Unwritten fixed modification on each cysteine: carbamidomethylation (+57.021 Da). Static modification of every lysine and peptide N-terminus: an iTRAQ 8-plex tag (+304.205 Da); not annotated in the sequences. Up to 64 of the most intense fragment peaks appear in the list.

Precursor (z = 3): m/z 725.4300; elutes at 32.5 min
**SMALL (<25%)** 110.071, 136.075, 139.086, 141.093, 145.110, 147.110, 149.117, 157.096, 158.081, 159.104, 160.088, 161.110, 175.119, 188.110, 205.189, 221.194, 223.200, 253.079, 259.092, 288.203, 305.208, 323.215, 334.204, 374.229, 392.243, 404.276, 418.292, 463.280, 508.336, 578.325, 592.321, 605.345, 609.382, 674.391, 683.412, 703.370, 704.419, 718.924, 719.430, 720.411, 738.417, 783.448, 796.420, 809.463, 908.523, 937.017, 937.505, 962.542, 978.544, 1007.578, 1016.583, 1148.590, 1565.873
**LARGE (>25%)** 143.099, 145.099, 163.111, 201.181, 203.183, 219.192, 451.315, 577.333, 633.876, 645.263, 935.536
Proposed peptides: {"SAEKELVAETGK": "very high, 99%"}
Formula: C74[13C]21H164N23[15N]3O30; Share of listed intensity explained: 27%; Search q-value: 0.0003; Protein: Clathrin light chain (C7M84_002684, A0A3R7SWG8); Location: 329-340; Taxon: Penaeus vannamei; Measured neutral mass: 2173.268 Da
Peak annotations: 451.315 = y1, 508.336 = y2, 609.382 = y3, 738.417 = y4, 809.463 = y5, 908.523 = y6, 392.243 = b1, 463.280 = b2, 592.321 = b3, 577.333 = b5^2+, 633.876 = b6^2+, 683.412 = b7^2+, 718.924 = b8^2+, 1565.873 = b9, 783.448 = b9^2+, 720.411 = y4-H2O, 1007.578 = b4-NH3, 719.430 = parent-H2O^3+, 305.208 = intact tag

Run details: This sample is of Penaeus vannamei origin. Experimental condition: material: hepatopancreas; treatment: white spot syndrome virus infection; time: 12 h post infection. Digestion: trypsin. Instrument | Q Exactive HF.